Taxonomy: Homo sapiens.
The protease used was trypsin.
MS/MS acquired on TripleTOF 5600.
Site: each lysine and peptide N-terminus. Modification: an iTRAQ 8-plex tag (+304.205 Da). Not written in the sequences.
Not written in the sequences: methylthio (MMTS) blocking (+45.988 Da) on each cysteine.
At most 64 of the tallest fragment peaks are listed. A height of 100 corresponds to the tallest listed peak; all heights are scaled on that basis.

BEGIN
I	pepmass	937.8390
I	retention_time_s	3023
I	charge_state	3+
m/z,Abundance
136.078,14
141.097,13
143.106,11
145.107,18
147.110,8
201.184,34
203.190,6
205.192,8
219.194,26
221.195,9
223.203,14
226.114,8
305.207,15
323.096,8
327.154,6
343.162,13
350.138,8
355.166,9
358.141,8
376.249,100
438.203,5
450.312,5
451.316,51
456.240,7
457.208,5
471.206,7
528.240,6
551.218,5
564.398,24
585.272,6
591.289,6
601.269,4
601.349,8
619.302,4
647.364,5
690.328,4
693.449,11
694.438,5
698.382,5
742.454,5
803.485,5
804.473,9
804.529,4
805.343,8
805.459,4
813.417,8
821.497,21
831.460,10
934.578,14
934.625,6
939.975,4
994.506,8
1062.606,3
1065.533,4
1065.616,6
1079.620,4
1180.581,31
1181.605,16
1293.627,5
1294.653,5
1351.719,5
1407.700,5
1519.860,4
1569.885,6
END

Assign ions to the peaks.
y(1) = 451.32, y(2) = 564.40, y(3) = 693.45, y(4) = 821.50, y(5) = 934.58, b(1) = 376.25, b(3) = 601.35, b(5) = 831.46, b(6) = 994.51, b(7) = 1065.53, b(8) = 1180.58, b(11) = 1407.70, y(4)-H2O = 803.49, y(4)-NH3 = 804.47, immonium Y = 136.08

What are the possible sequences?
APQETYADIGGLDNQIQEIK
P(correct): 0.99